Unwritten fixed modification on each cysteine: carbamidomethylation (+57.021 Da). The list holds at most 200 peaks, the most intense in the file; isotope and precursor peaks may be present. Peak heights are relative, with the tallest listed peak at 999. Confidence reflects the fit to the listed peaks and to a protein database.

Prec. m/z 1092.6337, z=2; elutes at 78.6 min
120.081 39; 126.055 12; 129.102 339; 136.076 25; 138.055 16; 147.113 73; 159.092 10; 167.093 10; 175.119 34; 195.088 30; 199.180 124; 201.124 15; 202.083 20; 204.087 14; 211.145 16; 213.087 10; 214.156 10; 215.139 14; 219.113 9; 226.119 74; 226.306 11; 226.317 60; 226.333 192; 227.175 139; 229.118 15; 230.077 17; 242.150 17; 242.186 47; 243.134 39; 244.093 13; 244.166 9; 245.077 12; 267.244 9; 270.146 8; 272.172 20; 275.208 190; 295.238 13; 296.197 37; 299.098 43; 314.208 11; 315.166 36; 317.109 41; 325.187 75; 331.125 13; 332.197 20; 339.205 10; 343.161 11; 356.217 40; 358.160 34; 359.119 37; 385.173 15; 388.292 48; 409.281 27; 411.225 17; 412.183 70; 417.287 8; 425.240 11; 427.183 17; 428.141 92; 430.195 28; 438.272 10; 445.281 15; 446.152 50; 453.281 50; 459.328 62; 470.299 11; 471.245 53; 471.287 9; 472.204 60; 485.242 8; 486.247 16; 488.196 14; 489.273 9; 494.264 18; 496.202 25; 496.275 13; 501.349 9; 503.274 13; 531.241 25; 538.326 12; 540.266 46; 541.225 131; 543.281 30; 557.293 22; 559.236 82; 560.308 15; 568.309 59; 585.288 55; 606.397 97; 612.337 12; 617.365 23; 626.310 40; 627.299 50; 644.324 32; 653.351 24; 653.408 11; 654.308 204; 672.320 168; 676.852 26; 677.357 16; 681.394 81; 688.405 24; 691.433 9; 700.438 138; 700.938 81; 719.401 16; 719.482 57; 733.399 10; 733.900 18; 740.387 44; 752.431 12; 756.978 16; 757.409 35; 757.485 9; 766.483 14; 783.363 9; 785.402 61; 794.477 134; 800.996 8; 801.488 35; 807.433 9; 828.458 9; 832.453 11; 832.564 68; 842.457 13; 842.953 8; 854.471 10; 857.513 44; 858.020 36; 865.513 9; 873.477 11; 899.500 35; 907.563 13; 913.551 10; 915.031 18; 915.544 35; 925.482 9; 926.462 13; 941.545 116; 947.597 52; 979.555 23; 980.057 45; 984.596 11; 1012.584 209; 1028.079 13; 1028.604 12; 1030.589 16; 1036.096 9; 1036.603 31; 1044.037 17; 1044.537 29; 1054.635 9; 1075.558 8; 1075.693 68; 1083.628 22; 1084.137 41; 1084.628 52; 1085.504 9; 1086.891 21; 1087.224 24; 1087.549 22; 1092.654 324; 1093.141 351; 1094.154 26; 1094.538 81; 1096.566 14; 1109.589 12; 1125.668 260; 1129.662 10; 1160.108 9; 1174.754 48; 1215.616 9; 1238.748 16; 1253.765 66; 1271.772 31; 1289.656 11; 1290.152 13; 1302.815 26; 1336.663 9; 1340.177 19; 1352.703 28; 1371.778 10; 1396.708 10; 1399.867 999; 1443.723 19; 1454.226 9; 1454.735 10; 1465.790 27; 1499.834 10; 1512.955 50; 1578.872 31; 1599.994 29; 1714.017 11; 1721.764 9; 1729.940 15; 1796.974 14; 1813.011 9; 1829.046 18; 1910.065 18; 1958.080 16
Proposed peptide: ILEDNSIPQVKDIIFAIKK - 0.99
PTMs: none; Chemical formula: C101H170N24O29; Intensity explained: 55%; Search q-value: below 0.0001; Protein match: Pyruvate dehydrogenase E1 component subunit beta, mitochondrial (Pdhb, P49432); Location: 337-355; Organism: Rattus norvegicus
Matched peaks:
m/z 1399.867: y12
m/z 129.102: y1-H2O
m/z 654.308: b6-H2O
m/z 275.208: y2
m/z 672.320: b6
m/z 227.175: b2
m/z 700.438: y12^2
m/z 199.180: a2
m/z 606.397: y5
m/z 681.394: int PQVKDI
m/z 700.938: y12^2 13C
m/z 325.187: int PQV
m/z 226.119: int PQ
m/z 147.113: y1
m/z 1075.693: y9
m/z 832.564: y7
m/z 459.328: y4
m/z 785.402: b7
m/z 472.204: int LEDN
m/z 568.309: int PQVKD
m/z 719.482: y6
m/z 585.288: b5
m/z 471.245: b4
m/z 947.597: y8
m/z 1512.955: y13
m/z 453.281: int PQVK
m/z 446.152: int EDNS
m/z 388.292: y3
m/z 1174.754: y10
m/z 242.186: int IK
m/z 980.057: y17^2 13C
m/z 857.513: y15^2
m/z 299.098: int DNS-H2O
m/z 1084.137: p-H2O^2 13C
m/z 317.109: int DNS
m/z 356.217: b3
m/z 120.081: immonium F
m/z 243.134: int LE
m/z 359.119: int EDN
m/z 858.020: y15^2 13C
m/z 315.166: int NSI
m/z 757.409: a7
m/z 358.160: int LED
m/z 644.324: a6
m/z 1578.872: b14
m/z 1599.994: y14
m/z 430.195: int DNSI
m/z 1352.703: b12
m/z 1465.790: b13
m/z 1302.815: y11
m/z 676.852: b12^2
m/z 979.555: y17^2
m/z 557.293: a5
m/z 1083.628: p-H2O^2
m/z 202.083: int NS
m/z 332.197: int IFA
m/z 915.031: y16^2
m/z 1910.065: b17
m/z 1829.046: y16
m/z 230.077: int DN
m/z 1958.080: y17
m/z 211.145: int IP
m/z 677.357: b12^2 13C
m/z 756.978: y13^2
m/z 445.281: int IIFA
m/z 201.124: int SI
m/z 229.118: int DI
m/z 215.139: int LE-CO
m/z 1796.974: b16
m/z 1109.589: b10
m/z 245.077: int ED
m/z 470.299: int KDII
m/z 1714.017: y15
m/z 339.205: int IPQ
m/z 438.272: int IPQV
m/z 733.399: b13^2
m/z 854.471: b15-H2O^2
m/z 1036.096: y18^2
m/z 489.273: int DIIF
m/z 219.113: int FA
m/z 757.485: y13^2 13C
m/z 691.433: y12-H2O^2

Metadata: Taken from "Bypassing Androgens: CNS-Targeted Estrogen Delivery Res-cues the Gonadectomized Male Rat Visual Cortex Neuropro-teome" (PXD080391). Taxon: Rattus norvegicus. Sample conditions: strain: Brown Norway; material: visual cortex; treatment: orchiectomy. For digestion, trypsin was used. The peptides were measured on Orbitrap Exploris 480.